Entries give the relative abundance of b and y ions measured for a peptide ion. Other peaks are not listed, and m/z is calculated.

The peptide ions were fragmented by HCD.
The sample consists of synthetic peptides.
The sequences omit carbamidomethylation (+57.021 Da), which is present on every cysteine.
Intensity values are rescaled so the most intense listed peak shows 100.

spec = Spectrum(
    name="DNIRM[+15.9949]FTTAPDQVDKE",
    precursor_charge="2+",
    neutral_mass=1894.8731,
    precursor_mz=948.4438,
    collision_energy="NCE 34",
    x=[148.060,230.077,276.155,343.161,391.182,490.251,499.262,618.309,646.298,733.336,793.366,830.389,890.930,894.414,901.426,995.461,1066.499,1103.521,1278.578,1406.637],
    intensity=[3,20,100,12,71,24,24,18,5,7,10,63,3,16,15,21,81,5,25,8],
    ann=["y1","b2","y2","b3","y3","y4","b4","y5","b5","y6","b6","y7","y15^2","b7","y8","b8","b9","y10","b11","b12"]
)

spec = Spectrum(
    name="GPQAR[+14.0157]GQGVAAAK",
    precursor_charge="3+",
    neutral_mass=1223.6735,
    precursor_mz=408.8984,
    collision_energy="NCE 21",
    x=[147.113,155.081,218.150,262.651,283.140,289.187,354.177,355.191,360.224,433.236,436.259,468.754,471.778,504.273,516.314,535.807,584.333,701.394],
    intensity=[3,12,1,5,4,1,1,4,6,2,10,2,75,3,9,100,1,3],
    ann=["y1","b2","y2","b5^2","b3","y3","b4","b7^2","y4","b9^2","y9^2","b10^2","y10^2","b11^2","y6","y11^2","y12^2","y8"]
)

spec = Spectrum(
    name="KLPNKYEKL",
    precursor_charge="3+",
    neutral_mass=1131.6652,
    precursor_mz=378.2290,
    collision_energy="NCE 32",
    x=[132.102,242.186,260.197,389.239,397.724,437.245,446.250,453.282,502.792,552.303,680.398,794.441,891.493],
    intensity=[38,17,79,25,12,17,100,8,12,42,25,33,17],
    ann=["y1","b2","y2","y3","y6^2","b7^2","y7^2","b4","y8^2","y4","y5","y6","y7"]
)

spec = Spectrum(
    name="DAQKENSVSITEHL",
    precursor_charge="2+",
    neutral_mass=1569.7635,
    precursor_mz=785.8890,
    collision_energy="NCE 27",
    x=[187.071,269.161,315.130,398.203,443.225,499.251,500.259,572.267,587.291,612.335,628.828,686.310,692.857,699.367,720.342,728.376,773.342,798.436,872.411,885.468,999.511,1072.527,1128.553,1256.648,1302.617],
    intensity=[27,100,27,27,13,60,7,40,7,13,53,13,27,67,80,47,7,20,20,27,60,13,87,33,40],
    ann=["b2","y2","b3","y3","b4","y4","y9^2","b5","b11^2","y5","y11^2","b6","y12^2","y6","b13^2","y13^2","b7","y7","b8","y8","y9","b10","y10","y11","b12"]
)

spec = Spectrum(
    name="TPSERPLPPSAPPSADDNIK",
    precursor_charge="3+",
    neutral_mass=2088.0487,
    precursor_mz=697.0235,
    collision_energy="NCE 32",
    x=[147.113,199.108,286.140,374.240,391.214,430.211,439.740,478.738,488.267,489.267,531.783,567.301,571.283,604.294,615.828,654.825,668.336,675.331,762.363,781.420,859.416,915.437,945.981,956.468,994.508,1027.505,1062.558,1114.537,1133.595,1211.590],
    intensity=[16,10,3,3,8,19,12,100,5,5,8,9,3,4,7,10,3,8,12,29,55,3,5,49,3,5,13,5,44,9],
    ann=["y1","b2","b3","y3","b7^2","y8^2","b8^2","y9^2","b9^2","y4","b10^2","b11^2","b5","y5","b12^2","y13^2","b6","y6","y7","b7","y8","b18^2","y18^2","y9","y19^2","y10","b10","y11","b11","y12"]
)

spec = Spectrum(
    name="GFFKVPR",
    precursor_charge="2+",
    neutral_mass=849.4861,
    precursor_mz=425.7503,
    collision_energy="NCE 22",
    x=[205.097,250.171,272.172,323.705,352.166,371.240,397.240,499.335,579.329,646.404],
    intensity=[22,4,22,100,9,48,13,61,9,57],
    ann=["b2","y4^2","y2","y5^2","b3","y3","y6^2","y4","b5","y5"]
)

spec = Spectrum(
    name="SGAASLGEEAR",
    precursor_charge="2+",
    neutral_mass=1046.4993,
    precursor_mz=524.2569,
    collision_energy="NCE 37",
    x=[145.061,175.119,216.098,246.156,287.135,337.677,374.167,375.199,504.241,561.263,674.347,761.379,832.416,903.453,960.474],
    intensity=[50,16,77,31,9,2,4,14,8,100,43,79,38,6,2],
    ann=["b2","y1","b3","y2","b4","y6^2","b5","y3","y4","y5","y6","y7","y8","y9","y10"]
)